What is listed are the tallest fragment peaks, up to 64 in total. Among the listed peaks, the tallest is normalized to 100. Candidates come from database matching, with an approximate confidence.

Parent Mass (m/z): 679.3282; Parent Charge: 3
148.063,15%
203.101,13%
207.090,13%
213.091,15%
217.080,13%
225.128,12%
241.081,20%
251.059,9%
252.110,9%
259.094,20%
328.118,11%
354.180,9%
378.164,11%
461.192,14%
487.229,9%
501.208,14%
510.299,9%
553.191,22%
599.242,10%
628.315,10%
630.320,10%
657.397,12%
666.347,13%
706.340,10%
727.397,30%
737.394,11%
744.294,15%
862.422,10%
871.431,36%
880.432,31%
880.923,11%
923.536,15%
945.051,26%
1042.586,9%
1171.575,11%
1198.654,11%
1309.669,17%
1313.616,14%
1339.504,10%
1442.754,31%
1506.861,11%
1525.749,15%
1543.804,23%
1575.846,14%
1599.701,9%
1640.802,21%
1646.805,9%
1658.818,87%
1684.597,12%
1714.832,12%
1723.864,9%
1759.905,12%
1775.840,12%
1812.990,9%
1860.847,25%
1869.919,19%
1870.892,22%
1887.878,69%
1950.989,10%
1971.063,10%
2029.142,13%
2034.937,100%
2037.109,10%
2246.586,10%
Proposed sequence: KKSLLSHEFQDETDTEE, probability 90%
Monoisotopic mass: 2034.9382 Da | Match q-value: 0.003 | Organism: Homo sapiens | Neutral mass: 2034.963 Da | Stretches of unproven order: K1-E8, F9-Q10, D11-E12
Identified fragments:
| m/z | ion |
|---|---|
| 148.06 | y1 |
| 259.09 | y2-H2O |
| 871.43 | b15-H2O²⁺ |
| 880.43 | b15²⁺ |
| 923.54 | b8 |
| 1198.65 | b10 |
| 1442.75 | b12 |
| 1525.75 | b13-H2O |
| 1543.80 | b13 |
| 1640.80 | b14-H2O |
| 1658.82 | b14 |
| 1870.89 | b16-H2O |

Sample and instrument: The biological source of the sample is Homo sapiens. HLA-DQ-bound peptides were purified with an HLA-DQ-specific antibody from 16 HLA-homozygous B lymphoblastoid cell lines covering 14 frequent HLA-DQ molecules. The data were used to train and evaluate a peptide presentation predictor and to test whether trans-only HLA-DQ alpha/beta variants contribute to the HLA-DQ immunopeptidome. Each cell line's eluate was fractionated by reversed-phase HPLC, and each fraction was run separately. The sample: run type: fraction series; material: HLA-homozygous B lymphoblastoid cells; medium: RPMI with 15% fetal bovine serum and sodium pyruvate; extract: HLA-DQ-bound peptides (SPVL3 antibody affinity eluate); fraction: RP-HPLC fraction 19. Enzyme: none (no digestion step). The experiment used TripleTOF 5600 as its mass spectrometer.